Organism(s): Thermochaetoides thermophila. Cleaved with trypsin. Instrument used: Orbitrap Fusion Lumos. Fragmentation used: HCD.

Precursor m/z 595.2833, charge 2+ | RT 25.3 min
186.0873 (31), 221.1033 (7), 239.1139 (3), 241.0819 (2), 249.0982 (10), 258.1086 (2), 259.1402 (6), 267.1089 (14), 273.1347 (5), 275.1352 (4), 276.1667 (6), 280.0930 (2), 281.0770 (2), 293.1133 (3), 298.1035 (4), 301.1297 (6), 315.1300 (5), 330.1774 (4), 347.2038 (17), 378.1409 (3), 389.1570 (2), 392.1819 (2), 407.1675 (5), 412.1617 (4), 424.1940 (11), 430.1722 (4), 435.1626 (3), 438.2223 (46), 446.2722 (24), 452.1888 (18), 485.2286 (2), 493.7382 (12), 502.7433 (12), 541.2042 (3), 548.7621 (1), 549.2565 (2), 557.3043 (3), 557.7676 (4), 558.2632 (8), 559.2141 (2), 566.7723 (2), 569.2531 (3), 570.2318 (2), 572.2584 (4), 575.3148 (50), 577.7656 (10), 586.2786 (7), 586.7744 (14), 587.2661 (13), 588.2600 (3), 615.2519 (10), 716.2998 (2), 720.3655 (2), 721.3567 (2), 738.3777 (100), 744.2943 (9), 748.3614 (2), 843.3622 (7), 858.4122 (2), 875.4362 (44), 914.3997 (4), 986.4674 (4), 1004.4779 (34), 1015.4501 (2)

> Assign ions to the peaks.
276.1667 (y2 +TR); 347.2038 (y3 +A); 446.2722 (y4 +V); 575.3148 (y5 +E); 738.3777 (y6 +Y); 875.4362 (y7 +H); 438.2223 (y7++); 1004.4779 (y8 +E); 502.7433 (y8++); 566.7723 (y9++ +Q); 186.0873 (b2 +GQ); 315.1300 (b3 +E); 452.1888 (b4 +H); 615.2519 (b5 +Y); 744.2943 (b6 +E); 843.3622 (b7 +V); 914.3997 (b8 +A); 1015.4501 (b9 +T); 259.1402 (y2-NH3); 330.1774 (y3-NH3); 557.3043 (y5-H2O); 720.3655 (y6-H2O); 721.3567 (y6-NH3); 858.4122 (y7-NH3); 986.4674 (y8-H2O); 493.7382 (y8-H2O++); 557.7676 (y9-H2O++); 558.2632 (y9-NH3++); 298.1035 (b3-NH3); 435.1626 (b4-NH3); 424.1940 (a4); 716.2998 (a6); 586.2786 (precursor-H2O++); 586.7744 (precursor-NH3++); 239.1139 (EH-CO internal); 249.0982 (EH-H2O internal); 258.1086 (QE internal); 267.1089 (EH internal); 273.1347 (HY-CO internal); 293.1133 (YE internal); 301.1297 (HY internal); 392.1819 (YEV internal); 412.1617 (EHY-H2O internal); 430.1722 (EHY internal); 559.2141 (EHYE internal)

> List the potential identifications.
1. GQEHYEVATR (confident, 99%)

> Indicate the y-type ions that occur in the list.
y2, y3, y4, y5, y6, y7, y8 and y9.